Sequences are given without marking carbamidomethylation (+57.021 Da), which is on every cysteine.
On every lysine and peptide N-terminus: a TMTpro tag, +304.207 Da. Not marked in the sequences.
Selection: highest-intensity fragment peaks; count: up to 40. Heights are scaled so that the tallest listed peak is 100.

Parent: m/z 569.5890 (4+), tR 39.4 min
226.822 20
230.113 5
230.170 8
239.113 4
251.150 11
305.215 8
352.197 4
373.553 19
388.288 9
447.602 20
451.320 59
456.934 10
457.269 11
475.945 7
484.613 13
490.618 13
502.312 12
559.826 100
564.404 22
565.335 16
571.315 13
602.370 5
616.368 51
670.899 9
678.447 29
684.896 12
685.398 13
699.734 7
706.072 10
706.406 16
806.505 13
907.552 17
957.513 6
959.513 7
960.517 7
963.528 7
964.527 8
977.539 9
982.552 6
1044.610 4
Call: EKHDLHTQNIK 0.99
Modified residues: only the fixed ones
Formula: C82[13C]21H170N22[15N]6O28
Calculated mass: 2274.3266 Da
Precursor error: +0.1 ppm
Share of listed intensity explained: 72%
Bonds covered: 8 of 10
Marked peaks:
  230.11 TQ internal
  239.11 HT internal
  251.15 LH internal
  305.22 intact tag
  352.20 LHT internal
  373.55 b4^3+
  451.32 y1
  456.93 b6^3+
  457.27 b6^3+ isotope
  490.62 b7^3+
  502.31 b3^2+
  559.83 b4^2+
  564.40 y2
  565.34 precursor-17^4+
  571.32 b9^3+
  616.37 b5^2+
  678.45 y3
  684.90 b6^2+
  685.40 KHD internal
  806.51 y4
  907.55 y5
  1044.61 y6

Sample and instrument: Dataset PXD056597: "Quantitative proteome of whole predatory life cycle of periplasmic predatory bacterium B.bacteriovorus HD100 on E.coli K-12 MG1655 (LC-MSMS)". The biological material was derived from Bdellovibrio bacteriovorus HD100. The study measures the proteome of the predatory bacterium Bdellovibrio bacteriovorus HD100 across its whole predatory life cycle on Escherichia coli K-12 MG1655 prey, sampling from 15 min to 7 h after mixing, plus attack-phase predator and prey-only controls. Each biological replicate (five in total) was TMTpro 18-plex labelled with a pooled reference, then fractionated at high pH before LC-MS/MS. Recorded for this sample: strain: HD100 and K-12 MG1655; material: cell pellet; genotype: wild type; medium: Ca/HEPES buffer. Digestion protease: trypsin. These spectra were measured on Orbitrap Fusion Lumos.